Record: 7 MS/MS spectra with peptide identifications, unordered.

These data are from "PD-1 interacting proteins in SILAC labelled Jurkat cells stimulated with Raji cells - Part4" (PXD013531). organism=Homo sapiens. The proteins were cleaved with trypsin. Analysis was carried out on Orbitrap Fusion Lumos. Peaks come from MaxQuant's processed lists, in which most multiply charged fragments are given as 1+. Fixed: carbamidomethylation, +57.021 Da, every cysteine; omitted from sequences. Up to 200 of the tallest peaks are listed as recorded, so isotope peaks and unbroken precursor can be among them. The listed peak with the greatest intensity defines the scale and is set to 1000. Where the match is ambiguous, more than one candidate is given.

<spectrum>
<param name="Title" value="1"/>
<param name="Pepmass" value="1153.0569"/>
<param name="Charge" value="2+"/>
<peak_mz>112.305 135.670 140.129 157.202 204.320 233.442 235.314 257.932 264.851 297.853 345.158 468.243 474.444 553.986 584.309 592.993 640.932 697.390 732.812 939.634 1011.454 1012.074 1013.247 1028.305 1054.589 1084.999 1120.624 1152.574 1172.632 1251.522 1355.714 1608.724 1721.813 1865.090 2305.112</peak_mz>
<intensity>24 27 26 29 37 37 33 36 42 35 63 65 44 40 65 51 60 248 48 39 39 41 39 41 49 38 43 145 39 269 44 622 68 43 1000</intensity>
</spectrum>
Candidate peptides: {"K[+8.0142]FHYLPFLPSTEDVYDCR[+10.0083]": "strong, 90%"}
Ions assigned:
m/z 345.158: y2
m/z 584.309: b4
m/z 697.390: b5
m/z 1011.454: y16 2+
m/z 1054.589: b8
m/z 1084.999: y17 2+
m/z 1251.522: y10
m/z 1608.724: y13
m/z 1721.813: y14
m/z 2305.112: prec

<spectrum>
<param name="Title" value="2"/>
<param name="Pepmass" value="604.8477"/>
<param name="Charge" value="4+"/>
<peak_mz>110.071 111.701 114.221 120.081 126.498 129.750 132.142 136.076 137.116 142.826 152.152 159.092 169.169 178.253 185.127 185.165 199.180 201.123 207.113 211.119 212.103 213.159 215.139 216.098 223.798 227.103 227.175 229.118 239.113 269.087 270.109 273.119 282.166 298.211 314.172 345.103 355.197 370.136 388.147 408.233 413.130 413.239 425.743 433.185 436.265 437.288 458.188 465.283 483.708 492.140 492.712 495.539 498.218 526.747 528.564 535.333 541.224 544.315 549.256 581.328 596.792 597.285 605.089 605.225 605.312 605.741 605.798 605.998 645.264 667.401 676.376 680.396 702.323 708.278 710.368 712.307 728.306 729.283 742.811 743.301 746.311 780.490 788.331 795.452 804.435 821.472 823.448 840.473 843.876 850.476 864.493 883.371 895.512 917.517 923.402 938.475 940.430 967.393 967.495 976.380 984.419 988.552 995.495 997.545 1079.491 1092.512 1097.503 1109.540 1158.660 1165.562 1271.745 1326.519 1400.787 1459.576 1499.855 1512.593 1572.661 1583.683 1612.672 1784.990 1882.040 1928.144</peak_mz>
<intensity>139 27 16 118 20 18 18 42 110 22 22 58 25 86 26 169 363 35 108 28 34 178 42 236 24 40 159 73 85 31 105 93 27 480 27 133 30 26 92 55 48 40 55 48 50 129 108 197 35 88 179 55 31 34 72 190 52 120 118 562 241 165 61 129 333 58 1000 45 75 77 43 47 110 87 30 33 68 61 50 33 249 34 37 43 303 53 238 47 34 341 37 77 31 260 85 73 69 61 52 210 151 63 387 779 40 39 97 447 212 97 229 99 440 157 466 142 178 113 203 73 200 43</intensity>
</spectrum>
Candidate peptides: {"AK[+8.0142]DIVPGDIVEIAVGDK[+8.0142]VPADIR[+10.0083]": "very strong, 99%"}
Ions assigned:
m/z 185.127: y1
m/z 270.109: PGD internal
m/z 282.166: y5-H2O 2+
m/z 298.211: y2
m/z 314.172: EIA internal
m/z 408.233: VGDK[+8.0142] internal
m/z 413.239: y3
m/z 436.265: b4
m/z 535.333: b5
m/z 544.315: y10 2+
m/z 581.328: y5
m/z 680.396: y6
m/z 804.435: b8
m/z 864.493: y16 2+
m/z 917.517: b9
m/z 988.552: y9
m/z 1158.660: y11
m/z 1271.745: y12
m/z 1400.787: y13
m/z 1499.855: y14
m/z 1784.990: y17
m/z 1882.040: y18

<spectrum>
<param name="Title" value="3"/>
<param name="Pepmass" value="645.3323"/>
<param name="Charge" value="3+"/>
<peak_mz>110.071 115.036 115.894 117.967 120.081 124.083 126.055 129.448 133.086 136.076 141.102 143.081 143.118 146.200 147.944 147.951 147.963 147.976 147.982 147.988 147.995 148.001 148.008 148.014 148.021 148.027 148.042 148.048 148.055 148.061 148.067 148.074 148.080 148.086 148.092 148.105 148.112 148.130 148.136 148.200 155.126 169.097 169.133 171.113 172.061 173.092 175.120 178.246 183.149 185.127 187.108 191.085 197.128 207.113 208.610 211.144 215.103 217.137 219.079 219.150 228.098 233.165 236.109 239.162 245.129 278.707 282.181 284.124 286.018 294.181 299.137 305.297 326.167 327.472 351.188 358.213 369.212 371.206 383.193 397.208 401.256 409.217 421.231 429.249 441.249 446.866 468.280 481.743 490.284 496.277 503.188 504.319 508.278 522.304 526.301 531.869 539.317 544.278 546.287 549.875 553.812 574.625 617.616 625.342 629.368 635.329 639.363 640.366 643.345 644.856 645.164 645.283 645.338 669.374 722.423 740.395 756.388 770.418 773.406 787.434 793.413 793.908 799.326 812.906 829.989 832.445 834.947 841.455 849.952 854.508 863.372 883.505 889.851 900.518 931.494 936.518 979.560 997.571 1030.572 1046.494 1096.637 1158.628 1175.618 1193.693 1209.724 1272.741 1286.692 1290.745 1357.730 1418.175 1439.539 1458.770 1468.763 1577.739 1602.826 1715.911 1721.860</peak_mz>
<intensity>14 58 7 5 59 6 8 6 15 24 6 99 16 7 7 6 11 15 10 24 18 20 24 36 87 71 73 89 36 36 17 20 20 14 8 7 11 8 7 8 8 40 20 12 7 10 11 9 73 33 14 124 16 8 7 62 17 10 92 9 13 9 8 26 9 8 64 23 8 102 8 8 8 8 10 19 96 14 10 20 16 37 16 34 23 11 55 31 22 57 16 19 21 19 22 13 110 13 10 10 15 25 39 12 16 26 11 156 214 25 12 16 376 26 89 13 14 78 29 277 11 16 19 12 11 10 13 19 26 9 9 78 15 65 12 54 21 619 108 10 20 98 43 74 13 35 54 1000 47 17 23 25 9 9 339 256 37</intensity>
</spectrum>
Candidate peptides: {"SMIGSTAQQFLTFLSHR[+10.0083]": "very strong, 99%"}
Ions assigned:
m/z 110.071: immonium H
m/z 120.081: immonium F
m/z 185.127: y1
m/z 191.085: a2
m/z 219.079: b2
m/z 409.217: y3
m/z 522.304: y4
m/z 635.329: y10-NH3 2+
m/z 669.374: y5
m/z 770.418: y6
m/z 773.406: y13 2+
m/z 793.413: y14-NH3 2+
m/z 793.908: y14-NH3 2+ M+1
m/z 849.952: y15-NH3 2+
m/z 883.505: y7
m/z 1030.572: y8
m/z 1158.628: y9
m/z 1286.692: y10
m/z 1357.730: y11
m/z 1458.770: y12
m/z 1602.826: y14
m/z 1715.911: y15

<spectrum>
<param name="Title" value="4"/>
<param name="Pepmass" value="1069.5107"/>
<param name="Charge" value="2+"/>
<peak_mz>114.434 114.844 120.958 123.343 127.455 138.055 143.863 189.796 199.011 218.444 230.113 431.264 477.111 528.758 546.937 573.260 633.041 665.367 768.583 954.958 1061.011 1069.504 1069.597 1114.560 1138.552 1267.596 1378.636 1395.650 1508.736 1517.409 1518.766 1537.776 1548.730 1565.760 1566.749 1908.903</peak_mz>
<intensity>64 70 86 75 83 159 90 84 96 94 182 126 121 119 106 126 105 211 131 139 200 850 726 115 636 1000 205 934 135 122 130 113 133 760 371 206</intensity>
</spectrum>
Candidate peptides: {"TQSQQGLQENSSGQSFFVR[+10.0083]": "strong, 90%"}
Ions assigned:
m/z 230.113: b2
m/z 431.264: y3
m/z 573.260: b5
m/z 665.367: y5
m/z 954.958: y17 2+
m/z 1138.552: y10
m/z 1267.596: y11
m/z 1378.636: y12-NH3
m/z 1395.650: y12
m/z 1508.736: y13
m/z 1548.730: y14-NH3
m/z 1565.760: y14
m/z 1908.903: y17

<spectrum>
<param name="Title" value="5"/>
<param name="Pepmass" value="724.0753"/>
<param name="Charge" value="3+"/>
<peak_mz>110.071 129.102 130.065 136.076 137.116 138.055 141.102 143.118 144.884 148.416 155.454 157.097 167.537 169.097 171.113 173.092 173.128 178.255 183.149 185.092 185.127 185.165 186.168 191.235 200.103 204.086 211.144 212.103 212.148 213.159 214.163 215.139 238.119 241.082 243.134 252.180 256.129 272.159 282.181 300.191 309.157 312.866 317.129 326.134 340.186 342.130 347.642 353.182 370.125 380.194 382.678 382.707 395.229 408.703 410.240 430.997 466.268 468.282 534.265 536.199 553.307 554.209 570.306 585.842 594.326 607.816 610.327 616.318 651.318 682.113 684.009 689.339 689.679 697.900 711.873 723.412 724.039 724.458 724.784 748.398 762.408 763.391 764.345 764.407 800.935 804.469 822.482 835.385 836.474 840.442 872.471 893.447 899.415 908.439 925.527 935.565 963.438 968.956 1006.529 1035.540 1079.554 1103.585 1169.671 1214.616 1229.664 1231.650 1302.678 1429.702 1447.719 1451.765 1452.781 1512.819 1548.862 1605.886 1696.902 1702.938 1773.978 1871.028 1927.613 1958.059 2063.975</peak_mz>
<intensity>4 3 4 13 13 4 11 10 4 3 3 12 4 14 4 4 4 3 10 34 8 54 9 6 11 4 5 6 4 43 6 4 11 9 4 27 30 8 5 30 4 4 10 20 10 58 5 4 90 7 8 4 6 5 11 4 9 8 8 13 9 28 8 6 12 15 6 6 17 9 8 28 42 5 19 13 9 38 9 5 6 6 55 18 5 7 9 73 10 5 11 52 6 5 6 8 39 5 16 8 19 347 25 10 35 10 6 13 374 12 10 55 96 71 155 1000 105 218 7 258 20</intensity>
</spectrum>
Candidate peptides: {"LVSPAPGPGPQPHLVITEQPK[+8.0142]": "strong, 90%"}
Ions assigned:
m/z 110.071: immonium H
m/z 137.116: y1-H2O
m/z 141.102: PA-CO internal
m/z 157.097: SP-CO internal
m/z 169.097: PA internal
m/z 185.092: SP internal
m/z 185.165: a2
m/z 186.168: a2 M+1
m/z 212.103: GPG internal
m/z 213.159: b2
m/z 214.163: b2 M+1
m/z 215.139: IT internal
m/z 238.119: SPA-H2O internal
m/z 252.180: y2
m/z 256.129: SPA internal
m/z 282.181: b3-H2O
m/z 300.191: b3
m/z 309.157: PGPG internal
m/z 353.182: SPAP internal
m/z 380.194: PGPQ internal
m/z 468.282: b5
m/z 534.265: PGPGPQ internal
m/z 610.327: y5
m/z 697.900: y12 2+
m/z 804.469: y7-H2O
m/z 822.482: y7
m/z 935.565: y8
m/z 1169.671: y10
m/z 1548.862: y14
m/z 1605.886: y15
m/z 1702.938: y16
m/z 1773.978: y17
m/z 1871.028: y18
m/z 1958.059: y19

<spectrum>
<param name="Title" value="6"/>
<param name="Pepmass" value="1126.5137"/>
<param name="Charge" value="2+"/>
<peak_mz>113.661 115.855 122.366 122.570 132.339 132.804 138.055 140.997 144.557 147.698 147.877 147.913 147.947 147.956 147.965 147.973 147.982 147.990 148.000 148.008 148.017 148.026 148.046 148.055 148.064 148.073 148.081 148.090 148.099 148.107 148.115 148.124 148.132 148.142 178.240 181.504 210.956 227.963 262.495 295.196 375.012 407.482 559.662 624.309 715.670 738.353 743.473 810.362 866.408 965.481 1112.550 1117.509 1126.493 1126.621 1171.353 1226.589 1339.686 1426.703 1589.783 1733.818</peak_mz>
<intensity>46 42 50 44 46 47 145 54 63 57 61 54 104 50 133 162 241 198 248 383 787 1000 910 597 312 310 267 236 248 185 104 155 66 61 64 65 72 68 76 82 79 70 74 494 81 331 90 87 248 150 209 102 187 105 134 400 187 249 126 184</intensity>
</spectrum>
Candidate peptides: {"QDSSTGSYSINFVQNPNNNR[+10.0083]": "very strong, 99%"}
Ions assigned:
m/z 624.309: y5
m/z 738.353: y6
m/z 866.408: y7
m/z 965.481: y8
m/z 1112.550: y9
m/z 1117.509: prec-H2O 2+
m/z 1226.589: y10
m/z 1339.686: y11
m/z 1426.703: y12
m/z 1589.783: y13
m/z 1733.818: y15

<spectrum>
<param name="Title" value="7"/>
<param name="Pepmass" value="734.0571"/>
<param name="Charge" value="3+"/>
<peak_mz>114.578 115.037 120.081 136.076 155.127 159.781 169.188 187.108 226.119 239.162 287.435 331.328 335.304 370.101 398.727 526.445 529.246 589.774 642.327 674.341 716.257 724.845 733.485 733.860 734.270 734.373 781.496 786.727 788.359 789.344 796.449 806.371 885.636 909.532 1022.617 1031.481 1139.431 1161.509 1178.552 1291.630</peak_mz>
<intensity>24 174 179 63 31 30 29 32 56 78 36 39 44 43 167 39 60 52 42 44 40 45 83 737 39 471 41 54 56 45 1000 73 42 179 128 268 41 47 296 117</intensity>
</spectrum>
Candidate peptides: {"LGYAGNTEPQFIIPSCIAIK[+8.0142]": "strong, 90%"}
Ions assigned:
m/z 120.081: immonium F
m/z 136.076: immonium Y
m/z 155.127: y1
m/z 226.119: PQ internal
m/z 398.727: y7 2+
m/z 529.246: PSCIA internal
m/z 642.327: PSCIAI internal
m/z 788.359: b8-H2O
m/z 789.344: b8-NH3
m/z 796.449: y7
m/z 806.371: b8
m/z 909.532: y8
m/z 1022.617: y9
m/z 1031.481: b10
m/z 1178.552: b11
m/z 1291.630: b12